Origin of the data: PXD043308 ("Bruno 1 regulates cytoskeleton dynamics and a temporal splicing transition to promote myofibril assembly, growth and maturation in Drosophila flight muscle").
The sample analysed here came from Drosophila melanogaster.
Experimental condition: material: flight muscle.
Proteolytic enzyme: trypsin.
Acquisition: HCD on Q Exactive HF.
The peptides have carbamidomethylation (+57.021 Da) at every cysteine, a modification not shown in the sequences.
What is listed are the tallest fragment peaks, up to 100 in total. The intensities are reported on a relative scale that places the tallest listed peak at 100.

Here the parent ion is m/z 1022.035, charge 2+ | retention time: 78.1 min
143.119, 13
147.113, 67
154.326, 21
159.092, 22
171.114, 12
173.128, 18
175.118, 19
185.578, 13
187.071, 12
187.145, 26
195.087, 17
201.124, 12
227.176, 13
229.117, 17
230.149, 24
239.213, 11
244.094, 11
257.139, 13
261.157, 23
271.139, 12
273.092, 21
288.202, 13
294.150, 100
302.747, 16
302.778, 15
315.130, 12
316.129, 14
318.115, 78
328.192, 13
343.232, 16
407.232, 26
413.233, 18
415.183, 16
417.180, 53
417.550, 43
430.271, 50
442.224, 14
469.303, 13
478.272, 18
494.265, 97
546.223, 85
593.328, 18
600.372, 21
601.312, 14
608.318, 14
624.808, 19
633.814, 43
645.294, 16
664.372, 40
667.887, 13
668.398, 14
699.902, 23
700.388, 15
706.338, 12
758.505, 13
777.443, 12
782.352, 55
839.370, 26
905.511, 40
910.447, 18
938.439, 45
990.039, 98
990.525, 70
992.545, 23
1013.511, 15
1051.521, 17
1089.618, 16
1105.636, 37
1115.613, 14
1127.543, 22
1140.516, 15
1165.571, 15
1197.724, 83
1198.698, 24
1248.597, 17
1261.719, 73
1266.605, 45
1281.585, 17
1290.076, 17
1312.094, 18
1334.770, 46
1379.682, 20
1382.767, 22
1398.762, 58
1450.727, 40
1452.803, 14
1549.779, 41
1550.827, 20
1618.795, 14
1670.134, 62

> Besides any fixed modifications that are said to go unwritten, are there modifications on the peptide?
Affirmative: oxidation on M18.

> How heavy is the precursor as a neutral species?
Applying (m/z − 1.00728) × 2 yields 2042.055 Da.

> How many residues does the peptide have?
Its length is 19 residues.

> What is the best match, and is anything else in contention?
DAMVEVHGVLNTIAVSLM(ox)K, 99%

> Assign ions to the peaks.
internal-AV-CO	143.12
y1	147.11
internal-AV	171.11
internal-SL-CO	173.13
b2	187.07
internal-HG	195.09
internal-SL	201.12
internal-VE	229.12
y2-CH4SO	230.15
y2	294.15
b3	318.12
y3-CH4SO	343.23
y3	407.23
b4	417.18
y4	494.27
b5	546.22
y5	593.33
y6-CH4SO	600.37
b12-H2O(2+)	624.81
b12(2+)	633.81
b6	645.29
y6	664.37
y13(2+)	699.90
y7	777.44
b7	782.35
b8	839.37
a9	910.45
b9	938.44
precursor-CH4SO(2+)	990.04
y9	992.55
precursor-NH3(2+)	1013.51
b10	1051.52
y10	1105.64
b11	1165.57
y12-CH4SO	1197.72
b12-H2O	1248.60
y12	1261.72
b12	1266.61
b13	1379.68
y13	1398.76
b14	1450.73
b15	1549.78
b16-H2O	1618.80

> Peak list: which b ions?
b2, b3, b4, b5, b6, b7, b8, b9, b10, b11, b12, b13, b14 and b15.

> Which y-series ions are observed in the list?
y1, y2, y3, y4, y5, y6, y7, y9, y10, y12 and y13.

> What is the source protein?
fumarate hydratase (Fum2, Q9W3X5), residues 313 to 331 (shared; other genes: 2).

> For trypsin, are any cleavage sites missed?
There are none.